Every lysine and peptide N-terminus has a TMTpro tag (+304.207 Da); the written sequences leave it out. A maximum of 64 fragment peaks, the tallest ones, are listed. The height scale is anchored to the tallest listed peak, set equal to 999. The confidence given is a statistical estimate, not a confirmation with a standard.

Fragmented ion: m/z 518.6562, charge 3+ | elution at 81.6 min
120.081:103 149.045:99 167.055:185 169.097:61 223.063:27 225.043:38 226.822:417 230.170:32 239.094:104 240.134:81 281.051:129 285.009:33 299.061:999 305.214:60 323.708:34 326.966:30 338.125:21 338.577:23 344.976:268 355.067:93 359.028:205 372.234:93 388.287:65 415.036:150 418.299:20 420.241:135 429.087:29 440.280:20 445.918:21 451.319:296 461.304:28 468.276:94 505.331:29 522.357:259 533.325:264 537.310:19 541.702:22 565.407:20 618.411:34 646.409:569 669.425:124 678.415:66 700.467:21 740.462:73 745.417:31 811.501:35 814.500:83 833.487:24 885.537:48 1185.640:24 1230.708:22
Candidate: N(deam)LLPAAFAK
Confidence in the match: confident
Chemical formula: C61[13C]14H122N12[15N]4O18
Explained intensity: 38%
Backbone bonds with an ion: 8 of 8
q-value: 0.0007
Stretches of unproven order: none
Labelled peaks: 451.319: y1+ +K, 522.357: y2+ +A, 669.425: y3+ +F, 740.462: y4+ +A, 811.501: y5+ +A, 420.241: b1+ +N(deam), 533.325: b2+ +L, 646.409: b3+ +L, 814.500: b5+ +PA, 885.537: b6+ +A, 505.331: a2+, 618.411: a3+, 240.134: internal-PAA, 120.081: immonium F, 305.214: whole tag

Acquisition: The digestion used trypsin. Run on Orbitrap Fusion Lumos.